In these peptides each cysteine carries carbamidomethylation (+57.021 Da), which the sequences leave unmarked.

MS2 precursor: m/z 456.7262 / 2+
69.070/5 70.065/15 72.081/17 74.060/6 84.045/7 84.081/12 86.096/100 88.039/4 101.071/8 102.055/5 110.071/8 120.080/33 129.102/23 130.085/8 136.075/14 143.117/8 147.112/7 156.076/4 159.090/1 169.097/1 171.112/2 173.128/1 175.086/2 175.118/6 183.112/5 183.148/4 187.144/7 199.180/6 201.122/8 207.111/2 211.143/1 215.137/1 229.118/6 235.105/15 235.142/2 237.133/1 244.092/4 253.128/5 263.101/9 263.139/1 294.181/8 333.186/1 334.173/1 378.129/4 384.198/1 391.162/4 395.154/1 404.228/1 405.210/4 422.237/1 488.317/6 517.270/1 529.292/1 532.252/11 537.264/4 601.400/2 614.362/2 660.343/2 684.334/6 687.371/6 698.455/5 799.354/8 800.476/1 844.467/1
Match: IDFDQFK
Conf.: 99%
Not ruled out: none in contention
Elemental formula: C43H61N9O13
Calculated mass: 911.4389 Da
Share of listed intensity explained: 62%
Order not shown by the fragments: none
Ion assignments: [(147.112, "y1 +K"), (294.181, "y2 +F"), (422.237, "y3 +Q"), (537.264, "y4 +D"), (684.334, "y5 +F"), (799.354, "y6 +D"), (229.118, "b2 +ID"), (129.102, "y1-H2O"), (130.085, "y1-NH3"), (404.228, "y3-H2O"), (405.210, "y3-NH3"), (201.122, "a2"), (235.105, "int DF-CO"), (244.092, "int DQ"), (263.101, "int DF"), (378.129, "int DFD"), (391.162, "int FDQ"), (84.045, "Q-NH3 immonium"), (84.081, "K-NH3 immonium"), (86.096, "L/I immonium"), (88.039, "D immonium"), (101.071, "Q immonium"), (120.080, "F immonium")]

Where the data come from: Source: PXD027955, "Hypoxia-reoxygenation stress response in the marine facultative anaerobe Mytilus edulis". This one is from Mytilus edulis. Sample details: material: digestive gland mitochondria; extract: phosphoprotein enrichment; treatment: hypoxia-reoxygenation (10 min anoxia, 15 min reoxygenation). The proteins were cleaved with trypsin. For these measurements the instrument was Q Exactive.